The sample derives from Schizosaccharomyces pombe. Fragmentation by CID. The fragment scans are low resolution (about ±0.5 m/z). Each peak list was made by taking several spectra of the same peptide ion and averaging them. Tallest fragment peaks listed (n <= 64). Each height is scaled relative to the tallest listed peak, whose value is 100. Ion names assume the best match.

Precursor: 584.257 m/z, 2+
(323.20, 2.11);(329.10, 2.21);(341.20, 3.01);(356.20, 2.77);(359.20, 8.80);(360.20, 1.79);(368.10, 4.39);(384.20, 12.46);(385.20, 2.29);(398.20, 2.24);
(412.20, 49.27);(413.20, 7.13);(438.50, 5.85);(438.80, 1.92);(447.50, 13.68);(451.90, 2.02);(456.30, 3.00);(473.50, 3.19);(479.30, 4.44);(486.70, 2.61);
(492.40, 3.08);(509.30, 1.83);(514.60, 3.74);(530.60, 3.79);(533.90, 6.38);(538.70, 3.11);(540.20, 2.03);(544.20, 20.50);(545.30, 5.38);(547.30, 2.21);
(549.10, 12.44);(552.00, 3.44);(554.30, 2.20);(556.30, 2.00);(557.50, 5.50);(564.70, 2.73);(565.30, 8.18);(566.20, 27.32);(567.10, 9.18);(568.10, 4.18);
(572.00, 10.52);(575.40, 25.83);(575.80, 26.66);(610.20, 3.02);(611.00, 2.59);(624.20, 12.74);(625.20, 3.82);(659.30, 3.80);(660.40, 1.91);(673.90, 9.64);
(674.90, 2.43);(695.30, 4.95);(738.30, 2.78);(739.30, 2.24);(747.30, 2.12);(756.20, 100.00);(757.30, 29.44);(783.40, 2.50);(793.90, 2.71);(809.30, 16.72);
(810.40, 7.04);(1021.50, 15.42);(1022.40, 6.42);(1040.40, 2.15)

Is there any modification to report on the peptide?
Yes, record cyclisation to pyroglutamate on Q1.

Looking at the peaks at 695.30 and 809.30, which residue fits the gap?
The residue matching the gap of 114.00 is asparagine (N), residue mass 114.04.

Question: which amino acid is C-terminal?
Lysine, symbol K.

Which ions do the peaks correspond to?
341.20: y3-18, 359.20: y3, 360.20: y3 isotope, 384.20: a3, 412.20: b3, 413.20: b3 isotope, 447.50: y8(2+), 509.30: b4, 544.20: y5, 545.30: y5 isotope, 575.40: precursor-18(2+), 624.20: b5, 625.20: b5 isotope, 659.30: y6, 660.40: y6 isotope, 695.30: b6, 738.30: y7-18, 756.20: y7, 757.30: y7 isotope, 809.30: b7, 810.40: b7 isotope, 1021.50: b9, 1022.40: b9 isotope

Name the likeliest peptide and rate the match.
1. Q[Gln->pyro-Glu]YHPDANPDK, secure, 99%

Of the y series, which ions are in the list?
y3, y5, y6, y7 and y8.

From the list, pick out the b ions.
b3, b4, b5, b6, b7 and b9.

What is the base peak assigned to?
The peak at m/z 756.20 is y7: the last 7 residues (PDANPDK), charge 1+.